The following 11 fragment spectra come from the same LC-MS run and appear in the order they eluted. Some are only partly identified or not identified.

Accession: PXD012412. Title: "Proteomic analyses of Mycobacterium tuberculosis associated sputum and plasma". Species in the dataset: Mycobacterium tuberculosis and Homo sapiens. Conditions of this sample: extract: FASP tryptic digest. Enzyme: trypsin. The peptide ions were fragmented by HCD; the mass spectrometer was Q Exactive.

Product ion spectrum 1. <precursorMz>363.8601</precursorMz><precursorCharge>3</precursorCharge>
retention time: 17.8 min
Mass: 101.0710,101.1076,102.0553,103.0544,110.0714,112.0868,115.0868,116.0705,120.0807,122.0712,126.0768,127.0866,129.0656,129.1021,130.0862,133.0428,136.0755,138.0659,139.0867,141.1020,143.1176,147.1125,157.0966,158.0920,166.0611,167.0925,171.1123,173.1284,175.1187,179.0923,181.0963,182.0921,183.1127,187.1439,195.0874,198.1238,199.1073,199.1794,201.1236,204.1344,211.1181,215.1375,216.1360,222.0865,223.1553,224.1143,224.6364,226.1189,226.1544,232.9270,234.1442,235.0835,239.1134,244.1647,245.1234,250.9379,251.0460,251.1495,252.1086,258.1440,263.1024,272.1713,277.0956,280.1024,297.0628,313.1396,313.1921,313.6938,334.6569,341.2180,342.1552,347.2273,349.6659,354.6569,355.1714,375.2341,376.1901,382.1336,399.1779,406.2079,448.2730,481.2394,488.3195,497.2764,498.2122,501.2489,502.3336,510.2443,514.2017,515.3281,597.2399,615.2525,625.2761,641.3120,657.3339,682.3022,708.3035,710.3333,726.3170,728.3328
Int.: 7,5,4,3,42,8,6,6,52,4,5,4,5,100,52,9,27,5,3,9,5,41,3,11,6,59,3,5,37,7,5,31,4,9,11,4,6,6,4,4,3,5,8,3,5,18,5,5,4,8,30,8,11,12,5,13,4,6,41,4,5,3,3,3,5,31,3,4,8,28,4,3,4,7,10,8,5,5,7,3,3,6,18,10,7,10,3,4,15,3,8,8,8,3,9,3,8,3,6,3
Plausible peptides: no peptide assigned
Observed mass: 1088.558 Da

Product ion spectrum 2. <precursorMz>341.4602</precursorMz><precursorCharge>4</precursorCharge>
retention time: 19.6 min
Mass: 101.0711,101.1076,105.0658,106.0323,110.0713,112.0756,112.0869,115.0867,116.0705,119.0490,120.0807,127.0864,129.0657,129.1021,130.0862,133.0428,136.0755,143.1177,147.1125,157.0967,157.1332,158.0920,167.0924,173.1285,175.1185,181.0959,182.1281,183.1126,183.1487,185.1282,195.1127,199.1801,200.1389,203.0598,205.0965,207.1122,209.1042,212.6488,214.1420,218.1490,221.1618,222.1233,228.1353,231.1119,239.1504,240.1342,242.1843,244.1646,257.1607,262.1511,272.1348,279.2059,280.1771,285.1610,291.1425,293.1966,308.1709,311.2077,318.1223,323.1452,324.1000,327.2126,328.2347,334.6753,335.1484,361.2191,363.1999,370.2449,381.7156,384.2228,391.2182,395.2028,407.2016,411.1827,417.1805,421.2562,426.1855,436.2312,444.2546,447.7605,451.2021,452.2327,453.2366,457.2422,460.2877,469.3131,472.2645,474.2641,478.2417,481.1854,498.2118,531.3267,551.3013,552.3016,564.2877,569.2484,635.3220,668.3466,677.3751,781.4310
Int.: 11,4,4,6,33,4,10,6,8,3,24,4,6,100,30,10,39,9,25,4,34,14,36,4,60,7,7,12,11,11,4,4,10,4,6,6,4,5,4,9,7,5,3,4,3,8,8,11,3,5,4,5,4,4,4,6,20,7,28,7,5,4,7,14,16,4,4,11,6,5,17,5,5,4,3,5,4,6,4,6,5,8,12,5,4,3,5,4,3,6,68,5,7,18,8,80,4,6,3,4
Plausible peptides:
- LKQVLLH(cam)QQAK (90%)
Calculated monoisotopic mass: 1361.8143 Da
Precursor mass error: -1.9 ppm
Intensity explained: 27%
Organism: Homo sapiens
Observed mass: 1361.812 Da
Peak labels:
* 147.1125 = y1
* 218.1490 = y2
* 474.2641 = y4
* 668.3466 = y5
* 334.6753 = y5++
* 781.4310 = y6
* 391.2182 = y6++
* 447.7605 = y7++
* 242.1843 = b2
* 370.2449 = b3
* 469.3131 = b4
* 129.1021 = y1-H2O
* 130.0862 = y1-NH3
* 200.1389 = y2-H2O
* 457.2422 = y4-NH3
* 101.0711 = Imm-Q
* 101.1076 = Imm-K
* 110.0713 = Imm-H

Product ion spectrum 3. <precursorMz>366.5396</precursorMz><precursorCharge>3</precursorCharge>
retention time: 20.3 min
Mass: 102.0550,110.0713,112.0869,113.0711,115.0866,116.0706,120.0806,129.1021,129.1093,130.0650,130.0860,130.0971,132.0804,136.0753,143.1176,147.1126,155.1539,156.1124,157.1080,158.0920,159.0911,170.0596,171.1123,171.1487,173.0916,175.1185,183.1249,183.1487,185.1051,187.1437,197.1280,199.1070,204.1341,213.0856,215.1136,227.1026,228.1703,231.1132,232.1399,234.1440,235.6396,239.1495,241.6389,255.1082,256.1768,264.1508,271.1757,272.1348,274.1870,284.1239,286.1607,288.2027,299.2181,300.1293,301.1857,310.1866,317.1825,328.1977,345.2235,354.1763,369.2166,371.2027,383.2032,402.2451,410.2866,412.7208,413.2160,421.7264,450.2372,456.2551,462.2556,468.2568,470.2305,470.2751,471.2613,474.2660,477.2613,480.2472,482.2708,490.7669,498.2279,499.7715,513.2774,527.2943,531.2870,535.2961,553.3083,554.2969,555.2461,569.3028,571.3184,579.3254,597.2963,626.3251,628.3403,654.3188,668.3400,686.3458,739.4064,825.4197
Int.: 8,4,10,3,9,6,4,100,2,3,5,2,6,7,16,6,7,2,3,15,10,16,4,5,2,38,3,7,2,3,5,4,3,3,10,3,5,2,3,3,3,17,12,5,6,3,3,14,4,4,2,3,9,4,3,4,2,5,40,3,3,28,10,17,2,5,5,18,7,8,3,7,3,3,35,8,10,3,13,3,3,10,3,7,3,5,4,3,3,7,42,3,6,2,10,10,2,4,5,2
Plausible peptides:
- ATLQ(deam)RAPSPR (40%)
- something unlisted (60%)
Observed mass: 1096.597 Da
Peak labels:
* 175.1185 = y1
* 456.2551 = y4
* 527.2943 = y5
* 264.1508 = y5++
* 173.0916 = b2
* 571.3184 = b5
* 286.1607 = b5++
* 739.4064 = b7
* 462.2556 = b9++
* 157.1080 = y1-H2O
* 158.0920 = y1-NH3
* 553.3083 = b5-H2O
* 554.2969 = b5-NH3
* 112.0869 = Imm-R-NH3

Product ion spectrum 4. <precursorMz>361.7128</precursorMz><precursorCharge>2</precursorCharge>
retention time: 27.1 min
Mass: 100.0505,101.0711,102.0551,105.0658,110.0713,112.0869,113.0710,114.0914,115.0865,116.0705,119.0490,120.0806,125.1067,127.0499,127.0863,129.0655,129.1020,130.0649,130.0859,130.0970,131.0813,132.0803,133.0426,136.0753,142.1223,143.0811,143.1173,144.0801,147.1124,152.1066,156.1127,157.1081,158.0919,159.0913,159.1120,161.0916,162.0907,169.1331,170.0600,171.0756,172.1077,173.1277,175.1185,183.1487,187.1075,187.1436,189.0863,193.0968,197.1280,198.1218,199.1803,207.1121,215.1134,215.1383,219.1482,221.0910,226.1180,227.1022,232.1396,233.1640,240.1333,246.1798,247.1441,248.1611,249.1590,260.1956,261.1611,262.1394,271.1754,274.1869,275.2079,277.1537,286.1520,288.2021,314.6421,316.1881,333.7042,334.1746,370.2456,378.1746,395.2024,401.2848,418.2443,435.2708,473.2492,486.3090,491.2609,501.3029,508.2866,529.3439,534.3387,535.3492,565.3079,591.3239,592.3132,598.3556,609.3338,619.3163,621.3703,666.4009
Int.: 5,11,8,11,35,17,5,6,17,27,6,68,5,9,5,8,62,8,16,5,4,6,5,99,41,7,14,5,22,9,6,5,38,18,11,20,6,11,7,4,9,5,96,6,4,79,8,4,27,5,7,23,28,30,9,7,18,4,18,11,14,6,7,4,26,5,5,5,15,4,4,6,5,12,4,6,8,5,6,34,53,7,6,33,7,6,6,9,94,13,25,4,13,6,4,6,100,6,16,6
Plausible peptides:
- LHGVTPV (75%)
- something unlisted (25%)
Observed mass: 721.411 Da
Peak labels:
* 215.1383 = y2
* 316.1881 = y3
* 609.3338 = y6
* 508.2866 = b5
* 197.1280 = y2-H2O
* 591.3239 = y6-H2O
* 110.0713 = Imm-H

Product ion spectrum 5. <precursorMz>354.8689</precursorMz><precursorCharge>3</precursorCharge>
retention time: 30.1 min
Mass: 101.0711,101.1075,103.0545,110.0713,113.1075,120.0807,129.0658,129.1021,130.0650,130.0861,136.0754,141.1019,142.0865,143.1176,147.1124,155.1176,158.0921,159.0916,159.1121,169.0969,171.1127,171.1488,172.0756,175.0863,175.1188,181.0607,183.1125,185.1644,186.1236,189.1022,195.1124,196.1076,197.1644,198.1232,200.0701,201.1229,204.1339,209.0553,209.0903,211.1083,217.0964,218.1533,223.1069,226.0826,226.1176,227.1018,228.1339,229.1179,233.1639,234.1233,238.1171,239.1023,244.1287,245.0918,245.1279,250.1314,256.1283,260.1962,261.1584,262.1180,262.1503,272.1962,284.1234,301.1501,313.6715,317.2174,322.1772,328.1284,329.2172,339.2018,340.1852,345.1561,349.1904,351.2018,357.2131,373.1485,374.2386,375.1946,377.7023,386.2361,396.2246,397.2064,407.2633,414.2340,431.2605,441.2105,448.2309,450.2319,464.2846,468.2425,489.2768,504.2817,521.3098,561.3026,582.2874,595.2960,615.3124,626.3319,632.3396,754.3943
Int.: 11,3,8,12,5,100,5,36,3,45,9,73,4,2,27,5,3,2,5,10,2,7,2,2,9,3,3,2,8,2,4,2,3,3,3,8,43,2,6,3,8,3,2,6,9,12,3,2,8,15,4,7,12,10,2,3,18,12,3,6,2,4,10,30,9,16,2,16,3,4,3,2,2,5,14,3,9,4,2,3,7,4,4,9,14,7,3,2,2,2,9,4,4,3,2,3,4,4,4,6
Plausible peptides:
- (cam)-KDLQNFLK (50%)
- K(cam)DLQNFLK (25%)
- something unlisted (25%)
Observed mass: 1061.585 Da
Peak labels for the first candidate:
* 147.1124 = y1
* 260.1962 = y2
* 407.2633 = y3
* 204.1339 = y3++
* 521.3098 = y4
* 261.1584 = y4++
* 186.1236 = b1
* 301.1501 = b2
* 414.2340 = b3
* 129.1021 = y1-H2O
* 130.0861 = y1-NH3
* 504.2817 = y4-NH3
* 632.3396 = y5-NH3
* 284.1234 = b2-NH3
* 396.2246 = b3-H2O
* 397.2064 = b3-NH3
* 450.2319 = b7-NH3++
* 386.2361 = a3
* 349.1904 = prec-NH3+++
* 101.0711 = Imm-Q
* 101.1075 = Imm-K
* 120.0807 = Imm-F

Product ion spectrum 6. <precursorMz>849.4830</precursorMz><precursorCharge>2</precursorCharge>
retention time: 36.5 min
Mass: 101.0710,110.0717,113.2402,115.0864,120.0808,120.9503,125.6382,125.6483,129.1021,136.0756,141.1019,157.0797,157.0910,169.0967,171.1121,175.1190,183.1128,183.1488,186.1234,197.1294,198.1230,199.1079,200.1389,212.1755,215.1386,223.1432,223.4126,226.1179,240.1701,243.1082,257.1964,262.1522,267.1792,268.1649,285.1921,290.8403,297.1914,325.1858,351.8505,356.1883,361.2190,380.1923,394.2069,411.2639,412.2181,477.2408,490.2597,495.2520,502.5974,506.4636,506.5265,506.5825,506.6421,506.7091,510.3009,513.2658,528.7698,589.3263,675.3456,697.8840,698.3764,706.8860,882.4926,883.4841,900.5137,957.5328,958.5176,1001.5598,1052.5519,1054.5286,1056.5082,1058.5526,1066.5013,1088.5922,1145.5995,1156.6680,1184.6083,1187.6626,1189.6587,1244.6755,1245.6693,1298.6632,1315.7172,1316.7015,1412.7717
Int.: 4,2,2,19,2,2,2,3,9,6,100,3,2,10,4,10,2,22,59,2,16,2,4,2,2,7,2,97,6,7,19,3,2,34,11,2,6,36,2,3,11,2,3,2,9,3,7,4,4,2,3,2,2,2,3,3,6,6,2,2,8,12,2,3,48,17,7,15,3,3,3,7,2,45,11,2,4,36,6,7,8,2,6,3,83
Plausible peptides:
- KKPVSGGSVGKSSARPR (20%)
- APGVARGPTPYWRLR via the M+1 peak (5%)
- something unlisted (75%)
Observed mass: 1696.951 Da
Peak labels for the first candidate:
* 175.1190 = y1
* 1245.6693 = y13
* 257.1964 = b2
* 240.1701 = b2-NH3

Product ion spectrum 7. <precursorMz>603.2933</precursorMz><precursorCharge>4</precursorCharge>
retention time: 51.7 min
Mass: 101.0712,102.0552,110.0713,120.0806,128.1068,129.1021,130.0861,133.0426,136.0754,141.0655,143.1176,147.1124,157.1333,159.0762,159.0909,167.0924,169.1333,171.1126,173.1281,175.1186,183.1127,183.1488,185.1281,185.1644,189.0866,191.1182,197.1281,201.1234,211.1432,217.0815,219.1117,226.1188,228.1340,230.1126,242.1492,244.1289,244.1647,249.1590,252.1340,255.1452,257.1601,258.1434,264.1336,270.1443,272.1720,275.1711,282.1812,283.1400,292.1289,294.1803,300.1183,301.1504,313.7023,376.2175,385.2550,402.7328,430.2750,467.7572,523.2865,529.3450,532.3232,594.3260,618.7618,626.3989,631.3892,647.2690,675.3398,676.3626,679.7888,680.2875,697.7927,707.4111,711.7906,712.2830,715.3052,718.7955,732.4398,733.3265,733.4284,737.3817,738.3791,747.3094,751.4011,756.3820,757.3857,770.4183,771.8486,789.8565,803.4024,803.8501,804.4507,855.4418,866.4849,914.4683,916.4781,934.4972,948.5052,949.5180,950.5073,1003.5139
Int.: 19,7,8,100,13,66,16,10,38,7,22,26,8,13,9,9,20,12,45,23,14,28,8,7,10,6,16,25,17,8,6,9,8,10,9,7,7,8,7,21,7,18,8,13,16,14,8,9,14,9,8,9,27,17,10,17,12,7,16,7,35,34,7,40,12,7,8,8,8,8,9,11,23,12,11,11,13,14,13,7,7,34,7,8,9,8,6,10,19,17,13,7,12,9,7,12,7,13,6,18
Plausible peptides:
- KGDTFSC(cam)M(ox)VGH(cam)EALPLAFTQK (50%)
- KGDTFSC(cam)M(ox)VGHE(cam)ALPLAFTQK (10%)
- (cam)-KGDTFSC(cam)M(ox)VGHEALPLAFTQK (5%)
- something unlisted (35%)
Observed mass: 2409.144 Da
Peak labels for the first candidate:
* 147.1124 = y1
* 275.1711 = y2
* 376.2175 = y3
* 523.2865 = y4
* 594.3260 = y5
* 707.4111 = y6
* 402.7328 = y7++
* 301.1504 = b3
* 647.2690 = b11++
* 711.7906 = b12++
* 747.3094 = b13++
* 803.8501 = b14++
* 129.1021 = y1-H2O
* 130.0861 = y1-NH3
* 257.1601 = y2-H2O
* 258.1434 = y2-NH3
* 283.1400 = b3-H2O
* 282.1812 = internal-ALP
* 101.0712 = Imm-Q
* 102.0552 = Imm-E
* 110.0713 = Imm-H
* 120.0806 = Imm-F
* 133.0426 = Imm-C(cam)

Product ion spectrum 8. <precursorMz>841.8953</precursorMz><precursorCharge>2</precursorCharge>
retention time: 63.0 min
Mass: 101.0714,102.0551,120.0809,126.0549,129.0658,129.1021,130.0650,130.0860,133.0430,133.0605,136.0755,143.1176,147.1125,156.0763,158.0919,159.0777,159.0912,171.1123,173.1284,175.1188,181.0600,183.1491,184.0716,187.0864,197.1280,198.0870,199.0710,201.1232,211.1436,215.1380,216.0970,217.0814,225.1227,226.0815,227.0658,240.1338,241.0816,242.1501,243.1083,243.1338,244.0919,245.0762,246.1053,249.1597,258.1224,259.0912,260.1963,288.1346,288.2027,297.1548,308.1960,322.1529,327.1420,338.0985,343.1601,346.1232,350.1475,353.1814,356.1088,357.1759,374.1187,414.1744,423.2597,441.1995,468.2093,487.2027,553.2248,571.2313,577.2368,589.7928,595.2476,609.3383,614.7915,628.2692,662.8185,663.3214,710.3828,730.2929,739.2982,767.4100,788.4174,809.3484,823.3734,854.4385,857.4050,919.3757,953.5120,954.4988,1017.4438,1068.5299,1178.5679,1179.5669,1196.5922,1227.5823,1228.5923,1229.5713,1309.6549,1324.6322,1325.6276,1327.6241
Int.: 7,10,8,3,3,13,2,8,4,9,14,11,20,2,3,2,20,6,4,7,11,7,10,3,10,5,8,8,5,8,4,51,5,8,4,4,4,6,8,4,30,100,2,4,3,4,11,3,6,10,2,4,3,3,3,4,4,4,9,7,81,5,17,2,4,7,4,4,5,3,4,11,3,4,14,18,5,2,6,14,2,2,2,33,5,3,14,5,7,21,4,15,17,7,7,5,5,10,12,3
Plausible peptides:
- DEEIQDVSGTWYLK (99%)
Calculated monoisotopic mass: 1681.7835 Da
Precursor mass error: -4.4 ppm
Intensity explained: 64%
Observed mass: 1681.776 Da
Cleavage: one end was not made by the enzyme
Peak labels:
* 147.1125 = y1
* 260.1963 = y2
* 423.2597 = y3
* 609.3383 = y4
* 710.3828 = y5
* 767.4100 = y6
* 854.4385 = y7
* 953.5120 = y8
* 1068.5299 = y9
* 1196.5922 = y10
* 245.0762 = b2
* 374.1187 = b3
* 487.2027 = b4
* 730.2929 = b6
* 129.1021 = y1-H2O
* 130.0860 = y1-NH3
* 1179.5669 = y10-NH3
* 589.7928 = y10-H2O++
* 227.0658 = b2-H2O
* 356.1088 = b3-H2O
* 217.0814 = a2
* 346.1232 = a3
* 159.0777 = internal-GT
* 215.1380 = internal-EI-CO
* 216.0970 = internal-QD-CO
* 225.1227 = internal-EI-H2O
* 241.0816 = internal-EE-H2O
* 242.1501 = internal-IQ
* 243.1338 = internal-EI
* 244.0919 = internal-QD
* 259.0912 = internal-EE
* 288.1346 = internal-TW
* 322.1529 = internal-WY-CO
* 343.1601 = internal-QDV
* 350.1475 = internal-WY
* 357.1759 = internal-IQD
* 101.0714 = Imm-Q
* 102.0551 = Imm-E
* 136.0755 = Imm-Y
* 159.0912 = Imm-W

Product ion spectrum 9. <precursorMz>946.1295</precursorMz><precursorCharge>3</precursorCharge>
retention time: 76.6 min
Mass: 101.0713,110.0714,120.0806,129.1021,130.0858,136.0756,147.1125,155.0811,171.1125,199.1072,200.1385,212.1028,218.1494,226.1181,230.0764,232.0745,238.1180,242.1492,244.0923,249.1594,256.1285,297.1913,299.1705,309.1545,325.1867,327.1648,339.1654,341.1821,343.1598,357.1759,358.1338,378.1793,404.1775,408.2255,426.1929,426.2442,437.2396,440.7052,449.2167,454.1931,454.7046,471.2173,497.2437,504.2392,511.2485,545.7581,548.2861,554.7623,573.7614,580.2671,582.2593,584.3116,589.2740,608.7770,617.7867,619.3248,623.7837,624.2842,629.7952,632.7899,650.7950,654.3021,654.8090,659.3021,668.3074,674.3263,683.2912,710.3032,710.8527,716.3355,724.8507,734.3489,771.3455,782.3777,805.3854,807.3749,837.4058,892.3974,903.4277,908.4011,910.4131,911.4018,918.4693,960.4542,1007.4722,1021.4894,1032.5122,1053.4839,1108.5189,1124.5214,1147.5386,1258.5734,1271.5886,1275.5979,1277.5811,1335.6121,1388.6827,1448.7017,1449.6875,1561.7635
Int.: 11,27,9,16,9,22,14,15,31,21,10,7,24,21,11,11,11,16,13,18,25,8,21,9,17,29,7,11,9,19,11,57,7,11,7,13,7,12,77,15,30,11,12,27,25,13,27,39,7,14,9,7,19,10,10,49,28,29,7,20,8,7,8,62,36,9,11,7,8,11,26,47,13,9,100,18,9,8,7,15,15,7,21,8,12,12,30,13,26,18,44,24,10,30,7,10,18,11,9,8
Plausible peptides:
- SLSSSSIGSNSTYLTSKSKSSSTTYFK via the M+1 peak (35%)
- SLSSSSIGSN(deam)STYLTSKSKSSSTTYFK (10%)
- VDYDRAQM(ox)VLSPPLSGSDTYPRGPAK (10%)
- something unlisted (45%)
Observed mass: 2835.367 Da (M+1 peak)
Peak labels for the first candidate:
* 147.1125 = y1
* 1007.4722 = b11
* 1108.5189 = b12
* 1271.5886 = b13
* 129.1021 = y1-H2O
* 130.0858 = y1-NH3
* 357.1759 = b4-H2O
* 120.0806 = Imm-F
* 136.0756 = Imm-Y

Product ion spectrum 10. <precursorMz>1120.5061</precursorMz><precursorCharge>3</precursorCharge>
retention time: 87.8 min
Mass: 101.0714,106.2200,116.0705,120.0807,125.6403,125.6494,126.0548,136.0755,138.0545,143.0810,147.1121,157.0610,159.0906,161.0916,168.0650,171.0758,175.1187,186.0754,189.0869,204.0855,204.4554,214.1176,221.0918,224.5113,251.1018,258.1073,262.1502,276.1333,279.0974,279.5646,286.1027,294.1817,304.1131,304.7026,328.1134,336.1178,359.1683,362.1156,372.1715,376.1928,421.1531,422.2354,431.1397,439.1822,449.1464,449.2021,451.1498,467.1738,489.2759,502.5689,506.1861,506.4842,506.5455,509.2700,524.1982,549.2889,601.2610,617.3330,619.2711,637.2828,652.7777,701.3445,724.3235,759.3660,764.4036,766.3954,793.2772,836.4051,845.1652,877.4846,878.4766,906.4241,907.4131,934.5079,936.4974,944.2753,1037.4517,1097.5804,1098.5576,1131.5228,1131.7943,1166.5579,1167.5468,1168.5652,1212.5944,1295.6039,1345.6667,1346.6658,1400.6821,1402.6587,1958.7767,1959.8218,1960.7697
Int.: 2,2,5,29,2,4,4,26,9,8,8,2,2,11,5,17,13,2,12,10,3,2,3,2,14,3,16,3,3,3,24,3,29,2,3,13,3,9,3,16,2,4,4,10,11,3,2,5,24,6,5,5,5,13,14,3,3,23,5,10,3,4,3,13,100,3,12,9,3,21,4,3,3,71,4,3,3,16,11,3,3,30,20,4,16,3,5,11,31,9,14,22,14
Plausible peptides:
- WESGYN(deam)TRATNYNAGDRSTDYGIFQINSR via the M+2 peak (45%)
- WESGYNTRATN(deam)YNAGDRSTDYGIFQINSR via the M+2 peak (20%)
- WESGYNTRATNYN(deam)AGDRSTDYGIFQINSR via the M+2 peak (15%)
- WESGYNTRATNYNAGDRSTDYGIFQINSR via the M+3 peak (10%)
Organism: Homo sapiens
Observed mass: 3358.496 Da (M+2 peak)
Peak labels for the first candidate:
* 175.1187 = y1
* 262.1502 = y2
* 376.1928 = y3
* 489.2759 = y4
* 617.3330 = y5
* 764.4036 = y6
* 877.4846 = y7
* 934.5079 = y8
* 1097.5804 = y9
* 549.2889 = y9++
* 1212.5944 = y10
* 1400.6821 = y12
* 836.4051 = y14++
* 359.1683 = y3-NH3
* 161.0916 = internal-ST-CO
* 171.0758 = internal-ST-H2O
* 189.0869 = internal-ST
* 221.0918 = internal-GY
* 251.1018 = internal-YN(deam)-CO
* 276.1333 = internal-FQ
* 279.0974 = internal-YN(deam)
* 286.1027 = internal-STD-H2O
* 304.1131 = internal-STD
* 336.1178 = internal-GYN(deam)
* 449.2021 = internal-DYGI
* 467.1738 = internal-STDY
* 101.0714 = Imm-Q
* 120.0807 = Imm-F
* 136.0755 = Imm-Y
* 159.0906 = Imm-W

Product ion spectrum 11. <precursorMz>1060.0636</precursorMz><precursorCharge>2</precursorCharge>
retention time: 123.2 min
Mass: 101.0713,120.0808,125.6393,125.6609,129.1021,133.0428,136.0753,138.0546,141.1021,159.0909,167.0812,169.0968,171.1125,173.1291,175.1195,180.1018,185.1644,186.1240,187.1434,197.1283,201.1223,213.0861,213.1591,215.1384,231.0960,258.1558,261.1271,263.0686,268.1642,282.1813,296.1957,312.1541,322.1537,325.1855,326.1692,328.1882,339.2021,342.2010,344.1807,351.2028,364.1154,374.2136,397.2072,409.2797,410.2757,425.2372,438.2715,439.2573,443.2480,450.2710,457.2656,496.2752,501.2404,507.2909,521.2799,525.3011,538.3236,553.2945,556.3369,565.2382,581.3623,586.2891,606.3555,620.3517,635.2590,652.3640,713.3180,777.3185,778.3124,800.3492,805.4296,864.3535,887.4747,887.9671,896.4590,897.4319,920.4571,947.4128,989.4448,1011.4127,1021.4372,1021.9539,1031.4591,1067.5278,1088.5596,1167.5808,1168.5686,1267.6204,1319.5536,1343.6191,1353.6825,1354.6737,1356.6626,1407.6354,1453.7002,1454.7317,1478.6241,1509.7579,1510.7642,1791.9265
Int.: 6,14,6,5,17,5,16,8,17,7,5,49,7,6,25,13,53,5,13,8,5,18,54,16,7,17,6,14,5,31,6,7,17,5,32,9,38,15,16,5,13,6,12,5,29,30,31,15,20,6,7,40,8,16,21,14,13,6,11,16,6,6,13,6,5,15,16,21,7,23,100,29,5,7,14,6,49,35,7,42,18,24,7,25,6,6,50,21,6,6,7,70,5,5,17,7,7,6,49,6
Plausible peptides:
- VDIPALGVSVTFN(deam)GQVFQAR (98%)
Calculated monoisotopic mass: 2118.1110 Da
Precursor mass error: +0.8 ppm
Intensity explained: 42%
Organism: Homo sapiens
Observed mass: 2118.113 Da
Peak labels:
* 175.1195 = y1
* 374.2136 = y3
* 521.2799 = y4
* 620.3517 = y5
* 805.4296 = y7
* 920.4571 = y8
* 1067.5278 = y9
* 1168.5686 = y10
* 1267.6204 = y11
* 1354.6737 = y12
* 1510.7642 = y14
* 1791.9265 = y17
* 896.4590 = y17++
* 328.1882 = b3
* 425.2372 = b4
* 496.2752 = b5
* 887.4747 = y17-H2O++
* 887.9671 = y17-NH3++
* 1353.6825 = b14-H2O
* 282.1813 = internal-IPA
* 326.1692 = internal-DIP
* 339.2021 = internal-PALG
* 397.2072 = internal-DIPA
* 438.2715 = internal-PALGV
* 525.3011 = internal-PALGVS
* 101.0713 = Imm-Q
* 120.0808 = Imm-F